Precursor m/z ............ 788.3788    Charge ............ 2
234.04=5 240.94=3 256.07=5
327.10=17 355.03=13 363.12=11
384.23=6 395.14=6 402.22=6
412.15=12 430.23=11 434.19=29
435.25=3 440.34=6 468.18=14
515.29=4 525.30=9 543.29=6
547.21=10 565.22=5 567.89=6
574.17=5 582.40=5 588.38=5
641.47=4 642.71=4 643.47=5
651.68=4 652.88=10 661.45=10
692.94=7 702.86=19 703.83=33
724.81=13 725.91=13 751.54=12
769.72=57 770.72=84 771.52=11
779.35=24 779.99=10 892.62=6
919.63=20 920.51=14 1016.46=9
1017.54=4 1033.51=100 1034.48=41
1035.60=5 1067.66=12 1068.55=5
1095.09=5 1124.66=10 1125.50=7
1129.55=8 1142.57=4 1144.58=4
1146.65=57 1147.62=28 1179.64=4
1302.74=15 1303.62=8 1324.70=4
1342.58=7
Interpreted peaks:
m/z 234.04: y_2 +SK
m/z 363.12: y_3 +E
m/z 434.19: y_4 +A
m/z 547.21: y_5 +I
m/z 661.45: y_6 +N
m/z 919.63: y_8 +EE
m/z 1033.51: y_9 +N
m/z 1146.65: y_10 +I
m/z 1302.74: y_12 +GV
m/z 430.23: b_4
m/z 543.29: b_5 +I
m/z 1142.57: b_10
m/z 1342.58: b_12 +AE
m/z 1016.46: y_9-NH3
m/z 1129.55: y_10-NH3
m/z 256.07: b_2-H2O
m/z 412.15: b_4-H2O
m/z 525.30: b_5-H2O
m/z 1124.66: b_10-H2O
m/z 1324.70: b_12-H2O
m/z 402.22: a_4
m/z 515.29: a_5
m/z 779.35: precursor-H2O++
m/z 435.25: y_4 isotope
m/z 920.51: y_8 isotope
m/z 1017.54: y_9-NH3 isotope
m/z 1034.48: y_9 isotope
m/z 1147.62: y_10 isotope
m/z 1303.62: y_12 isotope
Likeliest peptide: E[Carbamidomethyl]SGVINEENIAESK 55% / [Carbamidomethyl]-ESGVINEENIAESK 15% / other 30%
The fragments leave the site open.
Observed mass: 1574.743 Da

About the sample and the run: In terms of species, the sample is from Populus tremula x Populus alba. The study asks whether poplar LYM2 paralogs and PcLYM2-2 splice variants are made as proteins and bind chitin. Leaf protein extracts of soil-grown grey poplar were enriched on chitin magnetic beads, and the pull-downs were separated by SDS-PAGE, digested in-gel and analysed by LC-MS/MS; there is no control group. Sample conditions: strain: INRA 717-1B4; material: leaf; extract: chitin bead affinity pull-down, SDS-PAGE gel slice in-gel tryptic digest. The peptides come from proteins digested with trypsin. Acquisition instrument: LTQ Orbitrap Velos. Fragments were measured at unit resolution, so match them within 0.5 m/z.